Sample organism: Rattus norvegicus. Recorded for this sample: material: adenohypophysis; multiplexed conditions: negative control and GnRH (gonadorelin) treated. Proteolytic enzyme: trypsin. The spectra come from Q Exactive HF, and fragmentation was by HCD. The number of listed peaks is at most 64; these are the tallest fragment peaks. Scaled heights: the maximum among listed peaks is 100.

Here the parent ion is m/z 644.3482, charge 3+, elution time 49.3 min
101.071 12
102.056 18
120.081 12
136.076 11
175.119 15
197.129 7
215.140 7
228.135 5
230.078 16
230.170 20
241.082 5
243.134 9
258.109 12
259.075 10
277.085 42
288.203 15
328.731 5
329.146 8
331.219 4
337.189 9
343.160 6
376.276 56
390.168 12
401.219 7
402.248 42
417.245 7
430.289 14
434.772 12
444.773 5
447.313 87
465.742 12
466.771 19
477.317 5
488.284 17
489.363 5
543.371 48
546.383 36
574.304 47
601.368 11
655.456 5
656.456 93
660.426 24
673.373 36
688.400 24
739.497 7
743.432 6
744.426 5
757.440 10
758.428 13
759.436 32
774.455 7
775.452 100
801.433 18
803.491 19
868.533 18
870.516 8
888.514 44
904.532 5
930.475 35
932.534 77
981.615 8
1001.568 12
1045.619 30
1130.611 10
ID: [+229.1629]-ESQVQELEASLAELR
Confidence: 99%
Other possibilities: none close
Formula: C79[13C]4H140N21[15N]O30
Calculated mass: 1930.0210 Da
Share of listed intensity explained: 25%
Source protein: Golgin subfamily A member 2 (Golga2, Q62839)
Position in protein: 429-443
Fragment assignments: 175.12 is y1; 288.20 is y2; 417.25 is y3; 488.28 is y4; 601.37 is y5; 688.40 is y6; 759.44 is y7; 1001.57 is y9; 1130.61 is y10; 574.30 is b3; 673.37 is b4; 801.43 is b5; 930.48 is b6; 331.22 is a1; 101.07 is imm. Q; 102.06 is imm. E; 230.17 is cleaved tag